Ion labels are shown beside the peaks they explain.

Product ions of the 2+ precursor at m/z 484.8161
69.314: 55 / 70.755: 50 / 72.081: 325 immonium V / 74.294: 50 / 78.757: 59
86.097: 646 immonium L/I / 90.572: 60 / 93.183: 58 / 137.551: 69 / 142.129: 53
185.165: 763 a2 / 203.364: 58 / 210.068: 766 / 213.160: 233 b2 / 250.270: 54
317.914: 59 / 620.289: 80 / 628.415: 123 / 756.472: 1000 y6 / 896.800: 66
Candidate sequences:
1) LVVEPKRK [weak, 60%]
2) none of these [weak, 40%]

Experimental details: The sample was prepared from Synechocystis sp. PCC 6803 substr. GT-I. The sample: strain: PCC 6803 substrain GT-I; material: cells; medium: BG-11; setting: turbidostat photobioreactor, artificial day-night light regime, 7% CO2. Proteolysis was carried out with trypsin. Instrument: Q Exactive HF, HCD.